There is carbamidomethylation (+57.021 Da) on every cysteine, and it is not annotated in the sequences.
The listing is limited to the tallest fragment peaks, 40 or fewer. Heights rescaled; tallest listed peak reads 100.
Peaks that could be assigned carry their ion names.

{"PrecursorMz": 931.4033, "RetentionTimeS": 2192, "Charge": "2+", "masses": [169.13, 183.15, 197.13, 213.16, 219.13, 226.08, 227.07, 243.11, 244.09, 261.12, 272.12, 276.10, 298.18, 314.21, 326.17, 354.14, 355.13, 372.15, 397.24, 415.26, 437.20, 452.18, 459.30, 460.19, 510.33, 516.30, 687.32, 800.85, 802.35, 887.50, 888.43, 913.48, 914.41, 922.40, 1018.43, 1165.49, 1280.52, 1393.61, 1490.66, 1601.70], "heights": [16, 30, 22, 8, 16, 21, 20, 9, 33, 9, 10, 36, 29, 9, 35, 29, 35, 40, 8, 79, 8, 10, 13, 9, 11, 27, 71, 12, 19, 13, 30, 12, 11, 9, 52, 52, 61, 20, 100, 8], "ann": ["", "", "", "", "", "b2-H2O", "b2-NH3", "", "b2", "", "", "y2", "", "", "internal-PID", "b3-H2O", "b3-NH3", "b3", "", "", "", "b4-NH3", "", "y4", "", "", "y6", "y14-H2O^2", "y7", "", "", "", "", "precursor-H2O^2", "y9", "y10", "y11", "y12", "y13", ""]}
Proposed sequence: QDQPIDFSEDARPSPC, 99%
Mods: only the fixed ones
Elemental formula: C77H116N22O30S
Calculated mass: 1860.7948 Da
Precursor error: -1.5 ppm
Explained intensity: 64%
Source protein: Large ribosomal subunit protein mL38 (MRPL38, Q96DV4)
Position in protein: 275-290
Taxon: Homo sapiens
Neutral mass: 1860.792 Da
Residues the ladder does not order: Q1-D2, S8-E9, A11-R12, P13-S14, P15-C16

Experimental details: Species of origin: Homo sapiens. The sample: clinical group: histologically normal; time: adult; material: monocytes; extract: basic reversed-phase peptide fractionation; method: basic reversed-phase fractionation, LTQ Orbitrap Elite; fraction: 14. Precursor fragmentation: HCD.